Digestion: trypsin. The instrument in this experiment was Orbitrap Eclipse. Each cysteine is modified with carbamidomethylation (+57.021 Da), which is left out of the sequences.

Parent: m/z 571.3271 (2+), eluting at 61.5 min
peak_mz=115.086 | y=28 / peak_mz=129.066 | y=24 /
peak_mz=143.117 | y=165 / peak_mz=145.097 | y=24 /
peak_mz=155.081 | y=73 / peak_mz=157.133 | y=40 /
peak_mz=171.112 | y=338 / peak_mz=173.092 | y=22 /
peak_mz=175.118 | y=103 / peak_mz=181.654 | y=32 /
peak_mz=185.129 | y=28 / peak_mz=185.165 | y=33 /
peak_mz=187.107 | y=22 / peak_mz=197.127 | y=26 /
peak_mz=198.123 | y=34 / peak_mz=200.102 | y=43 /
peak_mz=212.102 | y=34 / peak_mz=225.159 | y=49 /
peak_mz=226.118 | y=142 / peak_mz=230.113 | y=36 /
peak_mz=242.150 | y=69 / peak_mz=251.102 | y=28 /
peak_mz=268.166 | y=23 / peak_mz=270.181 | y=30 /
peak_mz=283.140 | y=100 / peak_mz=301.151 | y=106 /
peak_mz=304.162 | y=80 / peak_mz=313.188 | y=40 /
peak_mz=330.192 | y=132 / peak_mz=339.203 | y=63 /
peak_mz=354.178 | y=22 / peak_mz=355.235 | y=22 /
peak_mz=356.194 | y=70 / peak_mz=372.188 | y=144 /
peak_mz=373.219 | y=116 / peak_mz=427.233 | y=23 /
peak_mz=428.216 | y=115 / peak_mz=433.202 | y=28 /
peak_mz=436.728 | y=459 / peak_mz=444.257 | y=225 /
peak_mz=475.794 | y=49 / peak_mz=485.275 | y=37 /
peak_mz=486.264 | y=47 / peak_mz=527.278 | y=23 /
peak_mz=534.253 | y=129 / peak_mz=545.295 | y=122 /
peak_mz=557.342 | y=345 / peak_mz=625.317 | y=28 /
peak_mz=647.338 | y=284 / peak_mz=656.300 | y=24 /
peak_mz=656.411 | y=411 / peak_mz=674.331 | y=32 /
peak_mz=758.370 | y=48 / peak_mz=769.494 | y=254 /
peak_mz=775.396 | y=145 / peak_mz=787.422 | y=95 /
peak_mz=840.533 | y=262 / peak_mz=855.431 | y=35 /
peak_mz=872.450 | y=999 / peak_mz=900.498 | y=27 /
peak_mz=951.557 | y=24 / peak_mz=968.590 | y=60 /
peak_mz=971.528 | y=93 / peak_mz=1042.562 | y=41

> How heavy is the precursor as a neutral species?
Mass (neutral) 1140.640 Da, computed as (m/z − 1.00728) × 2.

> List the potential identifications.
VAAIIEPDVSK (0.99)

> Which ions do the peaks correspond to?
143.117 -> a2, 171.112 -> b2, 242.150 -> b3, 355.235 -> b4, 527.278 -> y5-H2O, 545.295 -> y5, 674.331 -> y6, 787.422 -> y7, 900.498 -> y8, 971.528 -> y9, 1042.562 -> y10
Apparently also in the isolation window: VAVPQLTEER, charge 2, m/z 571.31; its peaks: 175.118 -> y1, 270.181 -> b3, 304.162 -> y2, 433.202 -> y3, 534.253 -> y4, 647.338 -> y5, 775.396 -> y6, 872.450 -> y7